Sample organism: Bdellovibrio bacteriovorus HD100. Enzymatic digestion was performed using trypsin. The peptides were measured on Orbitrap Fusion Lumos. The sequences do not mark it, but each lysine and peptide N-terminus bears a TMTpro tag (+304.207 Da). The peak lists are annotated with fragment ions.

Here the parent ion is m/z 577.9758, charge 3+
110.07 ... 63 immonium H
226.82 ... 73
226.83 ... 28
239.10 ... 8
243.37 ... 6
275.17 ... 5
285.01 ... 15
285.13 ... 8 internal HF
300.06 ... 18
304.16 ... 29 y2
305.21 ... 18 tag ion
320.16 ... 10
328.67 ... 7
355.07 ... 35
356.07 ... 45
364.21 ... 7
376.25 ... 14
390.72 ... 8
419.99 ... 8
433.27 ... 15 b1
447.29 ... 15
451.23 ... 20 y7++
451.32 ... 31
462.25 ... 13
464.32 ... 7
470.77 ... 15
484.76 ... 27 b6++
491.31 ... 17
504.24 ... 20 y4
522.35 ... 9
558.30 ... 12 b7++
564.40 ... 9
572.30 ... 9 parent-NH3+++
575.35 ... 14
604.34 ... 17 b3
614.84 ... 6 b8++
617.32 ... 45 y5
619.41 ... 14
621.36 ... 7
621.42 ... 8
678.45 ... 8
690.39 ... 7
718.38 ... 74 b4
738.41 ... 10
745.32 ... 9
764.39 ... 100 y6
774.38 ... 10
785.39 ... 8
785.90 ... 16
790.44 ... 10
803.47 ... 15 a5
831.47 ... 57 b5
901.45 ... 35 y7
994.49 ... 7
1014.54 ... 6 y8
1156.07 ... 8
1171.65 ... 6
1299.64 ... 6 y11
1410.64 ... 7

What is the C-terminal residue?
R = arginine.

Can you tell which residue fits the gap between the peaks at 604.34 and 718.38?
A residue mass of 114.04, that of asparagine (N), matches the observed gap of 114.04.

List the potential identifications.
QNGNLHFLAEER
Probability correct: 99%
Close rivals: nothing close

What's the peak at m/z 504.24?
The identity of the m/z 504.24 peak is y4: the last 4 residues (AEER), charge 1+.

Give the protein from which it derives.
Uncharacterized protein (Bd3668, Q6MH86), residues 264 to 275.